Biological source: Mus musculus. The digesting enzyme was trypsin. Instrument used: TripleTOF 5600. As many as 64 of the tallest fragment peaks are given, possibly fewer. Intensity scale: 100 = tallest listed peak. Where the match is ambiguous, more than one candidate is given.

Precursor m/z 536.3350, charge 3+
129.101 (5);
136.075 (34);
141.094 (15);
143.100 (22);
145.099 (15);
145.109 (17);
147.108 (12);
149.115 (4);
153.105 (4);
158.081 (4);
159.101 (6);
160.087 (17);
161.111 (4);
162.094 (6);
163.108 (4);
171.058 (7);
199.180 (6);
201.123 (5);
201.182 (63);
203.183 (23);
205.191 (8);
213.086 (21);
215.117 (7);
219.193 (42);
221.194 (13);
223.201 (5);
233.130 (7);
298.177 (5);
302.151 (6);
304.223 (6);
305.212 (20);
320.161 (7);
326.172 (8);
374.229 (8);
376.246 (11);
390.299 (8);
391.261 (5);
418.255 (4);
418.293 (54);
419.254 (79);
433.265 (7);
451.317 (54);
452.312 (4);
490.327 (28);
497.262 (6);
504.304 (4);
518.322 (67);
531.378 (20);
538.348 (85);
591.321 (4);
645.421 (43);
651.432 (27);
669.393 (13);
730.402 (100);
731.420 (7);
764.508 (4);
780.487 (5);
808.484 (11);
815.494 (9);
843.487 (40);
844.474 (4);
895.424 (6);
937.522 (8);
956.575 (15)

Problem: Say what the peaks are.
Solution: 451.317: y1, 538.348: y2, 651.432: y3, 764.508: y4, 419.254: b1, 518.322: b2, 730.402: b4, 843.487: b5, 956.575: b6, 391.261: a1, 490.327: a2, 815.494: a5, 201.123: internal IS, 213.086: internal PD, 326.172: internal PDI, 305.212: intact tag

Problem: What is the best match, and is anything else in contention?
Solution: (+304.21)-NVPDIIISK(+304.21) (firm)

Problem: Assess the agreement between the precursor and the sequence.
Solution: Theory gives m/z 536.3378; the error is then -5.2 ppm.

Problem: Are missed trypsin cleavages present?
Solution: None present.

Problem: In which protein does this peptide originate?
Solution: Prolactin-2C2 (Prl2c2, P04095), residues 136 to 144; the same sequence is also encoded elsewhere (other genes: 2).

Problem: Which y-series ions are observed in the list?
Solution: y1, y2, y3 and y4.